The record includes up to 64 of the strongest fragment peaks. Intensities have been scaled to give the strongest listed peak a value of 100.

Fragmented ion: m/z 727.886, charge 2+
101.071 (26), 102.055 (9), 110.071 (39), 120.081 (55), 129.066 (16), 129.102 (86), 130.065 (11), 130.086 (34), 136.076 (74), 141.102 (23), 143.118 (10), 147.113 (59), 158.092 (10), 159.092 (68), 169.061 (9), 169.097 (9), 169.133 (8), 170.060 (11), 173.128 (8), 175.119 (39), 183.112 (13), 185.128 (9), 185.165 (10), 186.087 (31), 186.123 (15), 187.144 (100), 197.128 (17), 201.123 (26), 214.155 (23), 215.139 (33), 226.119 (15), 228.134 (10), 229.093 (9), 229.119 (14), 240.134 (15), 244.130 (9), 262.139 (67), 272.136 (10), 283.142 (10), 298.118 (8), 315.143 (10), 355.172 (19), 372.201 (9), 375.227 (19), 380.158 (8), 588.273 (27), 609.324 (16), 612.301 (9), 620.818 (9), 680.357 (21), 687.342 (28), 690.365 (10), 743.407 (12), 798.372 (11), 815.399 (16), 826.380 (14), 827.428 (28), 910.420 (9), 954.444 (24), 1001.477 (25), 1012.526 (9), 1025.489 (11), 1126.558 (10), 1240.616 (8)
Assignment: TLNNK[+57.0215]FASFIDK (70%); anything else (30%)
Assignments: imm F (120.081), y1-H2O (129.102), y1-NH3 (130.086), y1 (147.113), a2 (187.144), b2-H2O (197.128), b2 (215.139), y2-H2O (244.130), y2 (262.139), y3 (375.227), y5 (609.324), y10-NH3 2+ (612.301), y10 2+ (620.818), y6 (680.357), y7 (827.428), y10 (1240.616)

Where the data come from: Organism(s): Homo sapiens. Sample details: strain: HBLAK; material: cultured cells; genotype: empty vector control; health: benign urothelial; medium: CnT-Prime epithelial culture medium. Digestion of the proteins employed trypsin. Precursors were fragmented using HCD; instrument: Q Exactive.